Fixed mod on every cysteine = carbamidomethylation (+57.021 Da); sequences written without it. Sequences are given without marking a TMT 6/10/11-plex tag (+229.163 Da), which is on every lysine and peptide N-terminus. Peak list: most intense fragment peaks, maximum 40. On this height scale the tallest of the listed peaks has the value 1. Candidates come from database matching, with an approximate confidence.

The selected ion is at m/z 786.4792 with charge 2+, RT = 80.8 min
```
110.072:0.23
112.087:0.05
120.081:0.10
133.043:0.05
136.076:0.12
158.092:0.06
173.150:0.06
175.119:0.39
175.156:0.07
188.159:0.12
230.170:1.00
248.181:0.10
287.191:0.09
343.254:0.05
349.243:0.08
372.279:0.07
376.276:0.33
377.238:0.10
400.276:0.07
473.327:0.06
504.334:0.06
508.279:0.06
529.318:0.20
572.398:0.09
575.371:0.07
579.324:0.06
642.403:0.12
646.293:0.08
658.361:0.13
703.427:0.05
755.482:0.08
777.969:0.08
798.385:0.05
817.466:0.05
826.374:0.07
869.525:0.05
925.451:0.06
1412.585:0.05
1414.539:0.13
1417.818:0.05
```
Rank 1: GIEILNQAQK
Assignment confidence: very strong
Other contenders: none
Modifications: only the fixed ones; Error: -0.6 ppm; Explained intensity: 49%; Source protein: Inter-alpha-trypsin inhibitor heavy chain H1 (ITIH1, A0A8I3Q1V1); Location: 376-385; Protein's organism: Canis lupus; Residues the ladder does not order: none
Ion assignments: 230.170 [cleaved tag]; 376.276 [y1]; 529.318 [b3]; 642.403 [b4]; 287.191 [b1]; 755.482 [b5]; 777.969 [precursor-NH3^2+]; 575.371 [y3]; 400.276 [b2]; 372.279 [a2]; 504.334 [y2]; 869.525 [b6]; 817.466 [y5]; 703.427 [y4]

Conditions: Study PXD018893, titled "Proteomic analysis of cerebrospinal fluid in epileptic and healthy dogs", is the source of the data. Sample source (organism): Canis lupus familiaris. Experimental condition: material: cerebrospinal fluid. The protease used was trypsin. The data come from Q Exactive Plus.